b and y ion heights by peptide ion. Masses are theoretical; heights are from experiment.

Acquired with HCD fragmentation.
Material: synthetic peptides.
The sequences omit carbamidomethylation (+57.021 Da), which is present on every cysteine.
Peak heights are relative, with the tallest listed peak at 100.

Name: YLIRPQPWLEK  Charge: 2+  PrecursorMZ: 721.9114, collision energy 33
peak 147.113 I=60 (y(1))
peak 276.155 I=40 (y(2))
peak 277.155 I=27 (b(2))
peak 386.229 I=23 (b(6)++)
peak 389.239 I=33 (y(3))
peak 390.239 I=7 (b(3))
peak 434.756 I=19 (b(7)++)
peak 449.245 I=2 (y(7)++)
peak 527.795 I=17 (b(8)++)
peak 546.340 I=25 (b(4))
peak 575.319 I=4 (y(4))
peak 584.337 I=11 (b(9)++)
peak 640.380 I=3 (y(10)++)
peak 643.393 I=5 (b(5))
peak 648.859 I=2 (b(10)++)
peak 672.372 I=29 (y(5))
peak 771.451 I=100 (b(6))
peak 868.504 I=2 (b(7))
peak 897.483 I=19 (y(7))
peak 1053.584 I=9 (y(8))
peak 1054.583 I=79 (b(8))
peak 1166.668 I=15 (y(9))
peak 1167.667 I=69 (b(9))
peak 1279.752 I=2 (y(10))
peak 1296.710 I=60 (b(10))

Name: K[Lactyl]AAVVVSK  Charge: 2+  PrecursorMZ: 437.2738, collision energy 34
peak 147.113 I=40 (y(1))
peak 234.145 I=100 (y(2))
peak 272.160 I=36 (b(2))
peak 333.213 I=72 (y(3))
peak 343.198 I=78 (b(3))
peak 432.282 I=38 (y(4))
peak 442.266 I=39 (b(4))
peak 531.350 I=21 (y(5))
peak 541.334 I=18 (b(5))
peak 602.387 I=78 (y(6))
peak 640.403 I=2 (b(6))
peak 673.424 I=75 (y(7))

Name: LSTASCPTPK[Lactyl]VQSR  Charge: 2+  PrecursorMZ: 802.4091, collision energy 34
peak 175.119 I=5 (y(1))
peak 201.123 I=4 (b(2))
peak 262.151 I=3 (y(2))
peak 302.171 I=3 (b(3))
peak 373.208 I=3 (b(4))
peak 390.210 I=7 (y(3))
peak 460.240 I=2 (b(5))
peak 489.278 I=4 (y(4))
peak 492.777 I=4 (y(8)++)
peak 786.447 I=30 (y(6))
peak 887.495 I=7 (y(7))
peak 984.547 I=100 (y(8))

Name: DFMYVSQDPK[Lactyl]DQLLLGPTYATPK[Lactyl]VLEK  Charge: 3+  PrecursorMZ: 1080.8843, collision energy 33
peak 147.113 I=13 (y(1))
peak 263.103 I=77 (b(2))
peak 276.155 I=9 (y(2))
peak 389.239 I=17 (y(3))
peak 394.143 I=79 (b(3))
peak 488.308 I=13 (y(4))
peak 557.206 I=43 (b(4))
peak 656.275 I=33 (b(5))
peak 659.866 I=11 (y(11)++)
peak 688.424 I=5 (y(5))
peak 743.307 I=12 (b(6))
peak 785.477 I=100 (y(6))
peak 871.365 I=18 (b(7))
peak 886.524 I=41 (y(7))
peak 957.562 I=39 (y(8))
peak 986.392 I=5 (b(8))
peak 1010.490 I=3 (b(17)++)
peak 1120.625 I=26 (y(9))
peak 1221.672 I=8 (y(10))
peak 1283.561 I=2 (b(10))
peak 1318.725 I=48 (y(11))
peak 1375.747 I=71 (y(12))
peak 1488.831 I=21 (y(13))
peak 1526.647 I=5 (b(12))
peak 1601.915 I=5 (y(14))
peak 1639.731 I=2 (b(13))

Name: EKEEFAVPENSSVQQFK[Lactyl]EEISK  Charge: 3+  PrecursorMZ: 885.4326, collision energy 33
peak 147.113 I=23 (y(1))
peak 234.145 I=74 (y(2))
peak 258.145 I=20 (b(2))
peak 347.229 I=27 (y(3))
peak 387.187 I=10 (b(3))
peak 403.219 I=3 (y(6)++)
peak 476.271 I=34 (y(4))
peak 476.753 I=12 (y(7)++)
peak 516.230 I=10 (b(4))
peak 587.275 I=28 (b(10)++)
peak 604.812 I=3 (y(9)++)
peak 605.314 I=54 (y(5))
peak 630.791 I=5 (b(11)++)
peak 663.298 I=10 (b(5))
peak 734.336 I=29 (b(6))
peak 805.430 I=71 (y(6))
peak 833.404 I=100 (b(7))
peak 911.447 I=41 (y(15)++)
peak 952.499 I=82 (y(7))
peak 1059.499 I=9 (b(9))
peak 1080.557 I=55 (y(8))
peak 1173.542 I=12 (b(10))
peak 1208.616 I=76 (y(9))
peak 1307.684 I=28 (y(10))
peak 1347.606 I=11 (b(12))
peak 1394.716 I=23 (y(11))
peak 1446.675 I=5 (b(13))
peak 1481.748 I=11 (y(12))
peak 1595.791 I=13 (y(13))
peak 1724.834 I=4 (y(14))

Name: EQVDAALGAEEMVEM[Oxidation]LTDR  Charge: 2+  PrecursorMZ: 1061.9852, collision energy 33
peak 175.119 I=53 (y(1))
peak 258.108 I=85 (b(2))
peak 290.146 I=6 (y(2))
peak 357.177 I=23 (b(3))
peak 391.194 I=15 (y(3))
peak 472.204 I=5 (b(4))
peak 504.278 I=12 (y(4))
peak 543.241 I=13 (b(5))
peak 614.278 I=24 (b(6))
peak 651.313 I=18 (y(5))
peak 780.356 I=20 (y(6))
peak 879.424 I=9 (y(7))
peak 1010.465 I=19 (y(8))
peak 1139.507 I=20 (y(9))
peak 1268.550 I=31 (y(10))
peak 1339.587 I=16 (y(11))
peak 1396.608 I=100 (y(12))
peak 1509.692 I=41 (y(13))
peak 1580.729 I=26 (y(14))
peak 1766.794 I=7 (y(16))

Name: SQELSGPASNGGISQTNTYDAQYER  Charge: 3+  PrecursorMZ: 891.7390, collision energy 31
peak 175.119 I=56 (y(1))
peak 216.098 I=93 (b(2))
peak 304.162 I=8 (y(2))
peak 345.140 I=62 (b(3))
peak 458.225 I=21 (b(4))
peak 467.225 I=31 (y(3))
peak 545.257 I=22 (b(5))
peak 595.283 I=17 (y(4))
peak 630.778 I=7 (y(10)++)
peak 666.321 I=100 (y(5))
peak 699.331 I=12 (b(7))
peak 770.368 I=9 (b(8))
peak 781.348 I=50 (y(6))
peak 794.866 I=15 (y(13)++)
peak 851.887 I=13 (y(15)++)
peak 857.400 I=12 (b(9))
peak 944.411 I=68 (y(7))
peak 1045.458 I=84 (y(8))
peak 1159.501 I=42 (y(9))
peak 1260.549 I=52 (y(10))
peak 1388.608 I=3 (y(11))
peak 1475.640 I=14 (y(12))
peak 1645.745 I=7 (y(14))
peak 1702.767 I=2 (y(15))

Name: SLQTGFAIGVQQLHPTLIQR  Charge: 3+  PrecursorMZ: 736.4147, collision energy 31
peak 175.119 I=68 (y(1))
peak 201.123 I=80 (b(2))
peak 303.178 I=8 (y(2))
peak 329.182 I=19 (b(3))
peak 416.262 I=5 (y(3))
peak 430.230 I=14 (b(4))
peak 432.756 I=3 (y(7)++)
peak 489.298 I=3 (y(8)++)
peak 634.320 I=2 (b(6))
peak 666.891 I=3 (y(11)++)
peak 695.402 I=93 (y(12)++)
peak 705.357 I=18 (b(7))
peak 727.446 I=100 (y(6))
peak 751.944 I=40 (y(13)++)
peak 787.462 I=42 (y(14)++)
peak 818.441 I=4 (b(8))
peak 860.996 I=8 (y(15)++)
peak 864.505 I=53 (y(7))
peak 889.507 I=28 (y(16)++)
peak 896.491 I=4 (b(17)++)
peak 940.031 I=20 (y(17)++)
peak 974.531 I=25 (b(10))
peak 977.589 I=20 (y(8))
peak 1105.648 I=5 (y(9))
peak 1233.706 I=13 (y(10))
peak 1389.796 I=11 (y(12))
peak 1502.880 I=5 (y(13))

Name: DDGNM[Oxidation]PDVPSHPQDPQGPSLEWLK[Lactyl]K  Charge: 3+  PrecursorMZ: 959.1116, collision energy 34
peak 147.113 I=29 (y(1))
peak 231.061 I=15 (b(2))
peak 288.083 I=10 (b(3))
peak 347.229 I=100 (y(2))
peak 402.126 I=20 (b(4))
peak 460.313 I=35 (y(3))
peak 549.161 I=14 (b(5))
peak 646.392 I=12 (y(4))
peak 775.435 I=7 (y(5))
peak 902.366 I=27 (b(17)++)
peak 959.987 I=9 (y(16)++)
peak 975.551 I=6 (y(7))
peak 1072.604 I=9 (y(8))
peak 1129.625 I=16 (y(9))
peak 1164.087 I=7 (y(20)++)
peak 1257.684 I=35 (y(10))
peak 1354.737 I=21 (y(11))
peak 1380.650 I=17 (y(24)++)
peak 1694.875 I=8 (y(14))

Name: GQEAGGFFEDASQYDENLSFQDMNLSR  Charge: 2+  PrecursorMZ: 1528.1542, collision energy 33
peak 175.119 I=48 (y(1))
peak 186.087 I=41 (b(2))
peak 262.151 I=35 (y(2))
peak 315.130 I=29 (b(3))
peak 489.278 I=48 (y(4))
peak 620.318 I=98 (y(5))
peak 735.345 I=57 (y(6))
peak 863.404 I=41 (y(7))
peak 923.389 I=19 (b(9))
peak 1010.472 I=66 (y(8))
peak 1097.504 I=100 (y(9))
peak 1210.589 I=27 (y(10))
peak 1324.631 I=20 (y(11))
peak 1568.701 I=23 (y(13))

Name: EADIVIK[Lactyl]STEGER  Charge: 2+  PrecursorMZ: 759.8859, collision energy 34
peak 175.119 I=57 (y(1))
peak 201.087 I=4 (b(2))
peak 304.162 I=2 (y(2))
peak 316.114 I=40 (b(3))
peak 361.183 I=13 (y(3))
peak 429.198 I=16 (b(4))
peak 439.714 I=2 (y(7)++)
peak 490.226 I=5 (y(4))
peak 528.266 I=11 (b(5))
peak 591.273 I=9 (y(5))
peak 641.350 I=3 (b(6))
peak 678.305 I=47 (y(6))
peak 878.421 I=67 (y(7))
peak 991.505 I=100 (y(8))
peak 1090.574 I=67 (y(9))
peak 1203.658 I=11 (y(10))
peak 1318.685 I=6 (y(11))